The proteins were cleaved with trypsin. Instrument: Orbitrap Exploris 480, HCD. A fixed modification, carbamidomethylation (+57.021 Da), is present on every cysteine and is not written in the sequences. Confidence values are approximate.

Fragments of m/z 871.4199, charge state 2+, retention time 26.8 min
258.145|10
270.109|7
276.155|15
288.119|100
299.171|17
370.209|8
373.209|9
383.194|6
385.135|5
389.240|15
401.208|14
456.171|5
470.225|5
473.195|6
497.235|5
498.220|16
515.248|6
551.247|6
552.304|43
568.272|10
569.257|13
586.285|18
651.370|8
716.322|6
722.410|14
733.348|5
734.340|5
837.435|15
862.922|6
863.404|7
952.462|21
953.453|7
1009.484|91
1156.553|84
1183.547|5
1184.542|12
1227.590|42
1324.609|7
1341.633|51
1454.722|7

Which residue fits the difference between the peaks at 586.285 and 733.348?
The observed gap, 147.063, agrees with the residue mass of phenylalanine (F), 147.068.

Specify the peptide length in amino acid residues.
Residue count: 16.

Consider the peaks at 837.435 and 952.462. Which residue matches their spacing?
The gap amounts to 115.027; the matching residue is asparagine (N) with deamidation at residue mass 115.027.

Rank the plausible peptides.
SEALNAFGN(+0.98)DAVYIEK - 0.99

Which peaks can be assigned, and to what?
276.155 (y2 +EK), 389.240 (y3 +I), 552.304 (y4 +Y), 651.370 (y5 +V), 722.410 (y6 +A), 837.435 (y7 +D), 952.462 (y8 +N(+0.98)), 1009.484 (y9 +G), 1156.553 (y10 +F), 1227.590 (y11 +A), 1341.633 (y12 +N), 1454.722 (y13 +L), 288.119 (b3 +SEA), 515.248 (b5 +LN), 586.285 (b6 +A), 733.348 (b7 +F), 258.145 (y2-18), 1324.609 (y12-17), 270.109 (b3-18), 383.194 (b4-18), 497.235 (b5-18), 498.220 (b5-17), 568.272 (b6-18), 569.257 (b6-17), 716.322 (b7-17), 299.171 (internal ALN), 370.209 (internal ALNA)

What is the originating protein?
Propionyl-CoA carboxylase, alpha subunit (pccA, Q1DDA2), residues 188 to 203.

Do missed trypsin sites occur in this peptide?
It has none.

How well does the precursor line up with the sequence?
Theory gives m/z 871.4176; the error is then +2.6 ppm.